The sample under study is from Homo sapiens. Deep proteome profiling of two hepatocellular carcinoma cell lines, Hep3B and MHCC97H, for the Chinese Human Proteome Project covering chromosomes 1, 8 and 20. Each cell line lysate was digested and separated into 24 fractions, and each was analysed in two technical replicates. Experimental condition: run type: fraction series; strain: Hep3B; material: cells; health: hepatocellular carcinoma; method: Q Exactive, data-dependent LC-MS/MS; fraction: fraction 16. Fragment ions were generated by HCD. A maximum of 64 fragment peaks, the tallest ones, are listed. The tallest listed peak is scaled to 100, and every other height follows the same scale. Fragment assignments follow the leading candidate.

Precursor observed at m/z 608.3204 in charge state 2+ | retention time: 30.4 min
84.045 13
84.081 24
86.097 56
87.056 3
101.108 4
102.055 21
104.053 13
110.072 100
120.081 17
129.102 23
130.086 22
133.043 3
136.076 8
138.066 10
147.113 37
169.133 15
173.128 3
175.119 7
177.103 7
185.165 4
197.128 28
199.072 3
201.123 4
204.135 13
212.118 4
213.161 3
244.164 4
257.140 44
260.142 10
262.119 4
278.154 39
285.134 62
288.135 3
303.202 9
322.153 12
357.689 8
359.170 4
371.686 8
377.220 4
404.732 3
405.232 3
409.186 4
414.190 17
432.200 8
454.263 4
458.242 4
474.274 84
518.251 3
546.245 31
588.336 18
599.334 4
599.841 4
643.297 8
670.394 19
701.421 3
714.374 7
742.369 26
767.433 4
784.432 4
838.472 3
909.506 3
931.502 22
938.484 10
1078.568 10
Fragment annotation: 110.072: H immonium | 474.274: y4 | 285.134: b2 | 257.140: a2 | 278.154: y2 | 147.113: y1 | 546.245: b4 | 197.128: internal-PV | 742.369: b6 | 84.081: K-NH3 immonium | 129.102: y1-H2O | 931.502: y8 | 130.086: y1-NH3 | 670.394: y6 | 120.081: F immonium | 414.190: b3-H2O | 169.133: internal-PV-CO | 104.053: M immonium | 322.153: b5++ | 1078.568: y9 | 938.484: b8 | 260.142: y2-H2O | 432.200: b3 | 371.686: b6++ | 643.297: b5 | 714.374: a6 | 784.432: y7 | 262.119: internal-FN | 377.220: y3 | 101.108: K immonium | 359.170: internal-FNP | 409.186: internal-FFN | 458.242: internal-FNPV | 518.251: a4 | 87.056: N immonium
Top candidate: HFFNPVPVMK (0.99)
PTMs: none; Chemical formula: C59H86N14O12S; Calculated monoisotopic mass: 1214.6270 Da; Precursor error: -0.6 ppm; Matched intensity: 76%; Bond coverage: 9 of 9; Protein match: Hydroxyacyl-coenzyme A dehydrogenase, mitochondrial (HADH, Q16836); Organism: Homo sapiens; Measured neutral mass: 1214.626 Da; Order not fixed by the main ion series: none